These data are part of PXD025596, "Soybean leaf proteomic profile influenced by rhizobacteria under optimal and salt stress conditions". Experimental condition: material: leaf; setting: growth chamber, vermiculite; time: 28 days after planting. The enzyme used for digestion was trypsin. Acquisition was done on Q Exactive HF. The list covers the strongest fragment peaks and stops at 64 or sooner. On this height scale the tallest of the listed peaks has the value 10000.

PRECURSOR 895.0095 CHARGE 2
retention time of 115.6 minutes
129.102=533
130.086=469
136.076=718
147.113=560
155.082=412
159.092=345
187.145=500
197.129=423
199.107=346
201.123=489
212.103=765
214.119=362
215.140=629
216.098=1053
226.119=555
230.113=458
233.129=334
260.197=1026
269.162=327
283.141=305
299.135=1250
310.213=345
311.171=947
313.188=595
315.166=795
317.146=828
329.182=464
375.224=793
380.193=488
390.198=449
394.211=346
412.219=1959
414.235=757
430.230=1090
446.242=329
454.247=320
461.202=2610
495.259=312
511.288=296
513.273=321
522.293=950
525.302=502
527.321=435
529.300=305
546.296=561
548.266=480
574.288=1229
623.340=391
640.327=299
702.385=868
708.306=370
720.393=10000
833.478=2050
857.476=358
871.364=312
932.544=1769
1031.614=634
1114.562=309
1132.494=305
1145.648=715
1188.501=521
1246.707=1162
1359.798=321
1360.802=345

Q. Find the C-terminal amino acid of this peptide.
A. That is lysine (K).

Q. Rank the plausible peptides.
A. LSQTLTNVVIPTFDLK
Est. probability: 99%

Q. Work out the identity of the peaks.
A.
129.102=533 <y1-H2O>
130.086=469 <y1-NH3>
136.076=718 <unknown>
147.113=560 <y1>
155.082=412 <unknown>
159.092=345 <unknown>
187.145=500 <internal-TL-CO>
197.129=423 <internal-TL-H2O>
199.107=346 <internal-PT>
201.123=489 <b2>
212.103=765 <internal-QT-H2O>
214.119=362 <internal-NV>
215.140=629 <internal-TL>
216.098=1053 <internal-SQ>
226.119=555 <unknown>
230.113=458 <internal-QT>
233.129=334 <unknown>
260.197=1026 <y2>
269.162=327 <unknown>
283.141=305 <unknown>
299.135=1250 <internal-SQT-H2O>
310.213=345 <internal-VIP>
311.171=947 <b3-H2O>
313.188=595 <internal-NVV>
315.166=795 <internal-TNV>
317.146=828 <internal-SQT>
329.182=464 <b3>
375.224=793 <y3>
380.193=488 <unknown>
390.198=449 <unknown>
394.211=346 <unknown>
412.219=1959 <b4-H2O>
414.235=757 <internal-TNVV>
430.230=1090 <b4>
446.242=329 <unknown>
454.247=320 <unknown>
461.202=2610 <internal-PTFD>
495.259=312 <unknown>
511.288=296 <unknown>
513.273=321 <unknown>
522.293=950 <y4>
525.302=502 <b5-H2O>
527.321=435 <unknown>
529.300=305 <unknown>
546.296=561 <unknown>
548.266=480 <unknown>
574.288=1229 <internal-PTFDL>
623.340=391 <y5>
640.327=299 <unknown>
702.385=868 <y6-H2O>
708.306=370 <unknown>
720.393=10000 <y6>
833.478=2050 <y7>
857.476=358 <b8>
871.364=312 <unknown>
932.544=1769 <y8>
1031.614=634 <y9>
1114.562=309 <unknown>
1132.494=305 <unknown>
1145.648=715 <y10>
1188.501=521 <unknown>
1246.707=1162 <y11>
1359.798=321 <y12>
1360.802=345 <y12 M+1>
Probable co-eluting peptide: WPLGWPVGGYPGPQGPYYC(+57.02)SAGADK (3+), giving 390.198 = y4 | 454.247 = b4 | 548.266 = y6 | 640.327 = b5 | 871.364 = y8 | 1188.501 = y11